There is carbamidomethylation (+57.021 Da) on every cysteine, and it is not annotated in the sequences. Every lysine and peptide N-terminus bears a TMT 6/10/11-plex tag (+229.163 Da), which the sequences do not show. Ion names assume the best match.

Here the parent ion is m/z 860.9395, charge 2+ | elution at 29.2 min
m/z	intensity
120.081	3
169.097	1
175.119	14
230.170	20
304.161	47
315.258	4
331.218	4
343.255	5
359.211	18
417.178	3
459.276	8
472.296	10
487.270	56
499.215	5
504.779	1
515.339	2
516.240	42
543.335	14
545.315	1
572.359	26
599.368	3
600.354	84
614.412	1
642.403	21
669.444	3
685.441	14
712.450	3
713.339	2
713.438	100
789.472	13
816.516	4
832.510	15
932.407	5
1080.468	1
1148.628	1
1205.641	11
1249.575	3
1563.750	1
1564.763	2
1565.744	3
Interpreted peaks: 175.12 = y1+, 304.16 = y2+, 516.24 = y4+, 932.41 = y8+, 1249.58 = y11+, 343.26 = b1+, 472.30 = b2+, 543.34 = b3+, 642.40 = b4+, 789.47 = b5+, 1205.64 = b9+, 499.22 = y4-NH3+, 315.26 = a1+, 515.34 = a3+, 417.18 = int PGFD, 120.08 = imm. F, 230.17 = intact tag
Putative peptide: LEAVFPGFDPDER
ID confidence: very strong
Mods: only the fixed ones
Elemental formula: C76[13C]4H118N17[15N]O24
Theoretical neutral mass: 1719.8671 Da
Precursor error: -1.5 ppm
Cleavages seen: 8 of 12
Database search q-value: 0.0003
Source protein: Response receiver domain-containing protein (D0Y83_01760, A0A5P6N877)
Residues: 51-63
Protein's organism: Qipengyuania flava
Neutral mass: 1719.864 Da

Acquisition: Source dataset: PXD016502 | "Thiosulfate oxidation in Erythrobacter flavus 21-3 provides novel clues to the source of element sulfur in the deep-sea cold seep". Species sampled: Qipengyuania flava. The sample: strain: 21-3; genome: CP032228; material: cells; genotype: wild type; medium: 2216E marine broth in artificial seawater. Peptides were produced with trypsin as the protease. How were the spectra acquired? On Q Exactive Plus, using HCD.